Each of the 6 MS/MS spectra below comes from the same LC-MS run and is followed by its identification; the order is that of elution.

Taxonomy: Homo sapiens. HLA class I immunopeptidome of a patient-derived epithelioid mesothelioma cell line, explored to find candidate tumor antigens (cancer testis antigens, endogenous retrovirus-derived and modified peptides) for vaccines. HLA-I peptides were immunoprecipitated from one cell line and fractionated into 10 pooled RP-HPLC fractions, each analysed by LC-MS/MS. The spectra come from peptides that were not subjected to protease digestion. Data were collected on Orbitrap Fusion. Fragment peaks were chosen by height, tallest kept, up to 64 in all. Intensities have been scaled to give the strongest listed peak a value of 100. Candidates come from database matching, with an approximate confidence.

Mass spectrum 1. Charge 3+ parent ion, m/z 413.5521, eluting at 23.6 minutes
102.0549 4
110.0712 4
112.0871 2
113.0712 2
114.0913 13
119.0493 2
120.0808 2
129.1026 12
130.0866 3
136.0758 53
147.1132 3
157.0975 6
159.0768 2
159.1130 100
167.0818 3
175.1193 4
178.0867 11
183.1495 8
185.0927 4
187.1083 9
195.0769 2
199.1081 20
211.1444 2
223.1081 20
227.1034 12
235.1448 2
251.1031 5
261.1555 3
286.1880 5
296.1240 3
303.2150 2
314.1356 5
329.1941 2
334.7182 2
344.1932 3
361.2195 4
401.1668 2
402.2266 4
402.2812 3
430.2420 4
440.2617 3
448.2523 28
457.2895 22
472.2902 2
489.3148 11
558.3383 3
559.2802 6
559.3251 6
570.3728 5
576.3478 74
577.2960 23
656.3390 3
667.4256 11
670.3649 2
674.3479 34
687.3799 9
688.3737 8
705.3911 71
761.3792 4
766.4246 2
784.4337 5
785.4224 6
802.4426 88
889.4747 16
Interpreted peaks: 147.1132 y1 +K, 303.2150 y2 +R, 402.2812 y3 +V, 489.3148 y4 +S, 576.3478 y5 +S, 705.3911 y6 +E, 802.4426 y7 +P, 889.4747 y8 +S, 187.1083 b2 +SV, 129.1026 y1-H2O, 130.0866 y1-NH3, 286.1880 y2-NH3, 472.2902 y4-NH3, 558.3383 y5-H2O, 559.3251 y5-NH3, 687.3799 y6-H2O, 344.1932 y6-H2O 2+, 784.4337 y7-H2O, 785.4224 y7-NH3, 159.1130 a2, 157.0975 internal SP-CO, 167.0818 internal SP-H2O, 185.0927 internal SP, 199.1081 internal PE-CO, 223.1081 internal YS-CO, 227.1034 internal PE, 251.1031 internal YS, 296.1240 internal SPE-H2O, 314.1356 internal SPE, 401.1668 internal SPES, 430.2420 internal SSVR, 656.3390 internal PESSVR, 102.0549 imm. E, 112.0871 imm. R-NH3, 136.0758 imm. Y
Peptide matches:
1. SVYSPESSVRK, probability 0.99

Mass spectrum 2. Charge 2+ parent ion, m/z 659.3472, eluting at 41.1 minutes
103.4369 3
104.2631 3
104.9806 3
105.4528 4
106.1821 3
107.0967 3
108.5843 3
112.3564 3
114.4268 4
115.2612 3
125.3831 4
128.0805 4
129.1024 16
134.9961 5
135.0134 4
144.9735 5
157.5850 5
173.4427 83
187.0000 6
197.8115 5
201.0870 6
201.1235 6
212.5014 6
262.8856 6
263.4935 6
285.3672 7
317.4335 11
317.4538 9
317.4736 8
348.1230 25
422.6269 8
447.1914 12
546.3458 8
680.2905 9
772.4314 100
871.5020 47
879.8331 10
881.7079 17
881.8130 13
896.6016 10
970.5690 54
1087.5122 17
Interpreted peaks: 772.4314 y7, 871.5020 y8 +V, 970.5690 y9 +V, 201.0870 b2 +AE, 348.1230 b3 +M[+15.9949], 447.1914 b4 +V, 1087.5122 b10
Peptide matches:
1. AEM[+15.9949]VVPRSSNVL, probability 0.90

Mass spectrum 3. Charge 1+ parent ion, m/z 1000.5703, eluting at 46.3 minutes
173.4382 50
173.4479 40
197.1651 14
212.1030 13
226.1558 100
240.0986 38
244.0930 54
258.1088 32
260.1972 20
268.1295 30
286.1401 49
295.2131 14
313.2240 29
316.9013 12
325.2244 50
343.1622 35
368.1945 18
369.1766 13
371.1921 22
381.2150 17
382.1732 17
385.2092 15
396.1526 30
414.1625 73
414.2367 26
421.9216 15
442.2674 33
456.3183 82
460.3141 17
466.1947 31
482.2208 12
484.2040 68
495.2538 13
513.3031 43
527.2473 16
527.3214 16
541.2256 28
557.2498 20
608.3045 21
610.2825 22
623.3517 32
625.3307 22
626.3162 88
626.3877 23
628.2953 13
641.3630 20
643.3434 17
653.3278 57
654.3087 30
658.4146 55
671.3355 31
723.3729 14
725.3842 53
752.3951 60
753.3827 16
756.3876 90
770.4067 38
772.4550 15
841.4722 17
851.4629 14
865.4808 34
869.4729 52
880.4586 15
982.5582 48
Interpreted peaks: 260.1972 y2 +KL, 460.3141 y4 +SI, 658.4146 y6 +PT, 772.4550 y7 +N, 343.1622 b3 +VEN, 628.2953 b6 +PTS, 869.4729 b8 +IK, 610.2825 b6-H2O, 723.3729 b7-H2O, 851.4629 b8-H2O, 982.5582 p-H2O
Peptide matches:
1. VENPTSIKL, probability 0.90

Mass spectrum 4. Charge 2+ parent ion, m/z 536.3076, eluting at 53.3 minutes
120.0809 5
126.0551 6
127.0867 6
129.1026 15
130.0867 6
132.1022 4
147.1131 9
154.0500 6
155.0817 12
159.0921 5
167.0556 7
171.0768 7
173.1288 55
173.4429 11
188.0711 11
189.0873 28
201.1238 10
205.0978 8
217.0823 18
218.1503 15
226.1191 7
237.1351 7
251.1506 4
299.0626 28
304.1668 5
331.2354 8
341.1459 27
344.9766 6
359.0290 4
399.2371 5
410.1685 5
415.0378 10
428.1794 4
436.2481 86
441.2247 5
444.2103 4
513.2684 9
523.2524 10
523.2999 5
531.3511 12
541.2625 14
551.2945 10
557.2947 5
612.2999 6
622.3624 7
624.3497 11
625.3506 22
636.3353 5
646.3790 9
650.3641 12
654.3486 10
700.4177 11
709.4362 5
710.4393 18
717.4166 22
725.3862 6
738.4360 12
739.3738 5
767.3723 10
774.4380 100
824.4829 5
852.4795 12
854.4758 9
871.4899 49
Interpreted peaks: 147.1131 y1 +K, 218.1503 y2 +A, 331.2354 y3 +L, 531.3511 y5 +SL, 646.3790 y6 +D, 717.4166 y7 +A, 774.4380 y8 +G, 871.4899 y9 +P, 436.2481 y9 2+, 201.1238 b2 +SL, 541.2625 b6, 129.1026 y1-H2O, 130.0867 y1-NH3, 523.2524 b6-H2O, 173.1288 a2, 513.2684 a6, 127.0867 internal PG-CO, 155.0817 internal PG, 226.1191 internal PGA, 341.1459 internal PGAD, 428.1794 internal PGADS
Peptide matches:
1. SLPGADSLLAK, probability 0.99

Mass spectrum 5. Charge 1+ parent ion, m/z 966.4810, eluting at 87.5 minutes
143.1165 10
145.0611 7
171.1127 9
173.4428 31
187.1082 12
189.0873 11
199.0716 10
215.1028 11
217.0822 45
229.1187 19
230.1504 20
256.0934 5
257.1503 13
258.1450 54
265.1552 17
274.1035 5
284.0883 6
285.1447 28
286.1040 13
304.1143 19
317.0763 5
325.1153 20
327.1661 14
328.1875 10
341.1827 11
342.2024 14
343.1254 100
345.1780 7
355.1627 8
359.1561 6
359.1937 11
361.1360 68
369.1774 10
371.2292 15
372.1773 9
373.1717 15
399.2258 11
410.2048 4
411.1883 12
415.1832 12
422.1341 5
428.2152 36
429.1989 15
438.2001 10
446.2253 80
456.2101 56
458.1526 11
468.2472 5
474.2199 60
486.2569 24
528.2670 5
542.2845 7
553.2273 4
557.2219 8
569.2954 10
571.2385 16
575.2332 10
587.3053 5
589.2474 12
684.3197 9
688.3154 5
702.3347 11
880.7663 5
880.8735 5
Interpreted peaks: 265.1552 y2 +VF, 217.0822 b2 +SE, 304.1143 b3 +S, 361.1360 b4 +G, 474.2199 b5 +I, 587.3053 b6 +I, 702.3347 b7 +D, 343.1254 b4-H2O, 456.2101 b5-H2O, 569.2954 b6-H2O, 684.3197 b7-H2O, 189.0873 a2, 446.2253 a5, 256.0934 internal ESG-H2O, 258.1450 internal SGI, 274.1035 internal ESG, 328.1875 internal IDV, 342.2024 internal IID, 371.2292 internal SGII, 399.2258 internal GIID
Peptide matches:
1. SESGIIDVF, probability 0.99

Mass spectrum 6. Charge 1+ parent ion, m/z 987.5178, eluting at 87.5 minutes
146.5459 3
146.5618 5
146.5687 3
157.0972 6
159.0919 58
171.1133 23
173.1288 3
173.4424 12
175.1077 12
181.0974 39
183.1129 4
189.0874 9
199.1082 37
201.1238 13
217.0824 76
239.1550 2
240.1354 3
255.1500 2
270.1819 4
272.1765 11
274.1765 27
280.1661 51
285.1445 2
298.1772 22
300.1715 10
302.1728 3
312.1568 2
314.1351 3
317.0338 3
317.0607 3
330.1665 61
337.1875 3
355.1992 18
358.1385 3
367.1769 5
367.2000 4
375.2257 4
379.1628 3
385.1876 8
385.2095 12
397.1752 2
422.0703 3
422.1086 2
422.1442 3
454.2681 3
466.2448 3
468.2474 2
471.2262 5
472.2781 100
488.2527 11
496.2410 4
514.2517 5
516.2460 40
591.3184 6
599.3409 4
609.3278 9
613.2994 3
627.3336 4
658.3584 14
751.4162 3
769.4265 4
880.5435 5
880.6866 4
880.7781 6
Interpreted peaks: 175.1077 y2 +GV, 274.1765 y3 +V, 375.2257 y4 +T, 472.2781 y5 +P, 658.3584 y6 +W, 217.0824 b2 +SE, 330.1665 b3 +L, 516.2460 b4 +W, 613.2994 b5 +P, 157.0972 y2-H2O, 454.2681 y5-H2O, 189.0874 a2, 302.1728 a3, 488.2527 a4, 171.1133 internal PT-CO, 173.1288 internal TV-CO, 181.0974 internal PT-H2O, 183.1129 internal TV-H2O, 199.1082 internal PT, 201.1238 internal TV, 272.1765 internal LW-CO, 280.1661 internal PTV-H2O, 298.1772 internal PTV, 300.1715 internal LW, 355.1992 internal PTVG, 367.1769 internal WPT-H2O, 385.1876 internal WPT, 159.0919 imm. W
Peptide matches:
1. SELWPTVGV, probability 0.99